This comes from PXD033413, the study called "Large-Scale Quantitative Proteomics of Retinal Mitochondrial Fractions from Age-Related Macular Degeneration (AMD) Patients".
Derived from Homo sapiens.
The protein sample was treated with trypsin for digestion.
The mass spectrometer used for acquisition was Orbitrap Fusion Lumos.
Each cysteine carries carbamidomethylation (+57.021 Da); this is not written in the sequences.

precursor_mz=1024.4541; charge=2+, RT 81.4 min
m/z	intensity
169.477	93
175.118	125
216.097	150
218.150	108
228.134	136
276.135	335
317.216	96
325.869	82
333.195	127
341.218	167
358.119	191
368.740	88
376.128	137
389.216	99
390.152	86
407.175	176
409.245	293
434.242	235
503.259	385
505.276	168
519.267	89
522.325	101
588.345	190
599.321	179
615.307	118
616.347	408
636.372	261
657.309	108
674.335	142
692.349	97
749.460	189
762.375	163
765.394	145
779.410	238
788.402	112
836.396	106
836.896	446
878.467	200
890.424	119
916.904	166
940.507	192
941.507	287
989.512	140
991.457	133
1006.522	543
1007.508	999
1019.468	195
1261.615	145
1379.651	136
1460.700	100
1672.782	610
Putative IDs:
1) NTCPADQEIEHAYSDVAK 0.90
Modified residues: only the fixed ones | Molecular formula: C85H130N24O33S | Cleavages seen: 7 of 17 | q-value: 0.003 | From protein: Chloride intracellular channel protein 6 (CLIC6, Q96NY7) | Position in protein: 684-701 | Taxon: Homo sapiens | Peptide ends: one end was not made by the enzyme | Order taken from the database: N1-T2, P4-Q7, E8-I9, H11-D15, A17-K18
Ions assigned: 216.097 = b2; 218.150 = y2; 317.216 = y3; 358.119 = b3-H2O; 376.128 = b3; 836.896 = y15(2+); 890.424 = y8; 916.904 = y16(2+); 1019.468 = y9; 1261.615 = y11; 1672.782 = y15